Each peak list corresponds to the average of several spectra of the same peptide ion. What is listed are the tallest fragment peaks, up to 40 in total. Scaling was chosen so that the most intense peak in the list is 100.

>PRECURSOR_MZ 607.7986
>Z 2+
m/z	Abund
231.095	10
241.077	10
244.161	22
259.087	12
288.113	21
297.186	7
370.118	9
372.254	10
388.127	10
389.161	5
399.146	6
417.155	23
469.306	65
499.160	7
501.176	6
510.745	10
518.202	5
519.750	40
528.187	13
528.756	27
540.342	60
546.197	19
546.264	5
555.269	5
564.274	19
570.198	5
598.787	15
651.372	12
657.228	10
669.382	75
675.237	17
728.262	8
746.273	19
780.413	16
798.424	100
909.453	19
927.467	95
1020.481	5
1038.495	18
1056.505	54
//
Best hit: SAEEEEAPKPK
P(correct): 99%
Cleavages seen: 9 of 10; Stretches of unproven order: P10-K11
Assignments: 231.095 int(EE-CO) | 241.077 int(EE-H2O) | 244.161 y2 | 259.087 int(EE) | 288.113 b3 | 297.186 int(APK) | 370.118 int(EEE-H2O) | 372.254 y3 | 388.127 int(EEE) | 389.161 a4 | 399.146 b4-H2O | 417.155 b4 | 469.306 y4 | 518.202 a5 | 519.750 y9-H2O²⁺ | 528.187 b5-H2O | 528.756 y9²⁺ | 540.342 y5 | 546.197 b5 | 555.269 y10-H2O²⁺ | 564.274 y10²⁺ | 598.787 parent-H2O²⁺ | 651.372 y6-H2O | 657.228 b6-H2O | 669.382 y6 | 675.237 b6 | 728.262 b7-H2O | 746.273 b7 | 780.413 y7-H2O | 798.424 y7 | 909.453 y8-H2O | 927.467 y8 | 1038.495 y9-H2O | 1056.505 y9

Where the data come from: The sample material stems from Zea mays. Fragmentation was done with CID.